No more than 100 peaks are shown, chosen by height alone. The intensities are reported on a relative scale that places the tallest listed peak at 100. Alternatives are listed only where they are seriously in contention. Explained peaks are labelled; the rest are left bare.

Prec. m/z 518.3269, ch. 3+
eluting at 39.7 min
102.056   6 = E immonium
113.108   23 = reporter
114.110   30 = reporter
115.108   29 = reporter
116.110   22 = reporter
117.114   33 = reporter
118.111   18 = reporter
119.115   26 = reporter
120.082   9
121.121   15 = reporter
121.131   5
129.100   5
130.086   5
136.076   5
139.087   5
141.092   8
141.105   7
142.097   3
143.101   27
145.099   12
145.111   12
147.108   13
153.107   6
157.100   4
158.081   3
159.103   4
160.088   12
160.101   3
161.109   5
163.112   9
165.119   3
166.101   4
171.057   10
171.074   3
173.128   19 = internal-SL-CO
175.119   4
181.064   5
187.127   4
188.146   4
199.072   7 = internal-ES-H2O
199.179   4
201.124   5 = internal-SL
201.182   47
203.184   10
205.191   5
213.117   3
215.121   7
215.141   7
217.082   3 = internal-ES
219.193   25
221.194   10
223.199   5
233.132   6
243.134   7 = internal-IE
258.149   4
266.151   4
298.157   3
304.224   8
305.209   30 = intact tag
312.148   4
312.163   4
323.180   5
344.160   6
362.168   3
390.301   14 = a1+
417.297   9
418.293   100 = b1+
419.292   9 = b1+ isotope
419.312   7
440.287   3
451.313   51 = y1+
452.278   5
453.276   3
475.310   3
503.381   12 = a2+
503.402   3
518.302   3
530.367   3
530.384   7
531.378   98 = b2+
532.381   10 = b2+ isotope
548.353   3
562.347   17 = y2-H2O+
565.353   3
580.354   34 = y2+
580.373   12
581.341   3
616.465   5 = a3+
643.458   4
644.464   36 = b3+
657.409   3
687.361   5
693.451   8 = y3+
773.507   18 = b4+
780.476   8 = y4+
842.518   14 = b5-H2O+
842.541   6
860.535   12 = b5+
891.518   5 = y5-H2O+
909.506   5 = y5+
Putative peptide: [iTRAQ8plex]-LLIESLEK[iTRAQ8plex]
Certainty: 0.99
Monoisotopic mass: 1551.9697 Da
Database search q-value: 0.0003
Protein match: TBC1 domain family member 15 (Tbc1d15, Q9CXF4)
Organism: Mus musculus
Observed mass: 1551.959 Da
Stretches of unproven order: none

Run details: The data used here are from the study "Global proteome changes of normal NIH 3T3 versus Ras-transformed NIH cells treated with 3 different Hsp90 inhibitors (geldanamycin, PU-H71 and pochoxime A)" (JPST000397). Sample: Mus musculus. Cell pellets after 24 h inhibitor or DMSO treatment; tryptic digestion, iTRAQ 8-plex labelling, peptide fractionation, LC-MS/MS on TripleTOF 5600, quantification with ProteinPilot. Sample conditions: material: cultured fibroblast cells; time: 24 h treatment; medium: DMEM with 10% fetal bovine serum; mixed in run: normal NIH-3T3 and Ras-transformed NIH-3T3 cells treated with vehicle (DMSO), geldanamycin, PU-H71 or pochoxime A. Protease for the digest: trypsin. Source instrument: TripleTOF 5600.